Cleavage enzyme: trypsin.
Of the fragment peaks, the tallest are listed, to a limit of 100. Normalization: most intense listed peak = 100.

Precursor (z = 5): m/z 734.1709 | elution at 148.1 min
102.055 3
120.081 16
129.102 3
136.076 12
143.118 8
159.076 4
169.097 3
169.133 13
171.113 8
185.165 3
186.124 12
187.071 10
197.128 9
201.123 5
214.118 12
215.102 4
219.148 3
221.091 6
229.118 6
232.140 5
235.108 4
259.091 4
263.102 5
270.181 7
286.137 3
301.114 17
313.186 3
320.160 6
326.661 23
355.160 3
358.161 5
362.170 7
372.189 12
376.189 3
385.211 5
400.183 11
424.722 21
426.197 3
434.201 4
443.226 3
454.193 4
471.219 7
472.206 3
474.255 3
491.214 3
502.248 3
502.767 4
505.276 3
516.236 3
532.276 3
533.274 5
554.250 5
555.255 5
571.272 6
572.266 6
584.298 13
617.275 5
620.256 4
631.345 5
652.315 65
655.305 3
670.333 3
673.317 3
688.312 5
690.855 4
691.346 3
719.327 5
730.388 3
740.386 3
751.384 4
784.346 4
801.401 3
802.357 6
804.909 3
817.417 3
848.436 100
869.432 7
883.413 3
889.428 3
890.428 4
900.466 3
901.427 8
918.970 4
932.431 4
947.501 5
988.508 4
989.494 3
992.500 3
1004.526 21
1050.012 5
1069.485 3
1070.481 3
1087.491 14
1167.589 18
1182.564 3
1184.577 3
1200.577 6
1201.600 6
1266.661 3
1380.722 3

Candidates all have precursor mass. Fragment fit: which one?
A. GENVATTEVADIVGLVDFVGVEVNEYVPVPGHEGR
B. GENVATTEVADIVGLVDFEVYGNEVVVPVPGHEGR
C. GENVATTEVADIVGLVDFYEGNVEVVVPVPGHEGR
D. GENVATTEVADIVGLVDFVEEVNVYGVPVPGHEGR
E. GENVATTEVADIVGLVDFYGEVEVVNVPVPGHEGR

GENVATTEVADIVGLVDFVEEVNVYGVPVPGHEGR (D). Looking at matched b and y ions, we get 25 for A, 25 for B, 24 for C, 30 for D and 24 for E.

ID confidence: very strong, 99%
Peak assignments: immonium E 102.055, immonium F 120.081, immonium Y 136.076, int. VA-28 143.118, a2 159.076, int. VP-28 169.133, int. VA 171.113, int. NV-28 186.124, b2 187.071, int. VP 197.128, int. EV-28 201.123, int. NV 214.118, int. VD 215.102, int. YG 221.091, int. EV 229.118, y2 232.140, int. DF-28 235.108, int. EE 259.091, int. DF 263.102, int. IVG 270.181, int. VAD 286.137, b3 301.114, int. VNV 313.186, int. VYG 320.160, y6^2+ 326.661, int. VEE 358.161, int. VDF 362.170, a4 372.189, int. FVE 376.189, int. DIVG 385.211, b4 400.183, y8^2+ 424.722, int. NVYG 434.201, a5 443.226, b5-17 454.193, b5 471.219, int. EEVN 472.206, y9^2+ 474.255, int. DFVE 491.214, y10^2+ 502.767, b6 572.266, y11^2+ 584.298, y6 652.315, b7-18 655.305, b7 673.317, y13^2+ 690.855, y14^2+ 740.386, y7 751.384, b8-18 784.346, b8 802.357, y15^2+ 804.909, y8 848.436, y16^2+ 869.432, b9-18 883.413, b9 901.427, y17^2+ 918.970, y9 947.501, y18^2+ 992.500, y10 1004.526, y19^2+ 1050.012, b11-18 1069.485, b11-18 isotope 1070.481, b11 1087.491, y11 1167.589, b12-18 1182.564, b12 1200.577, y12 1266.661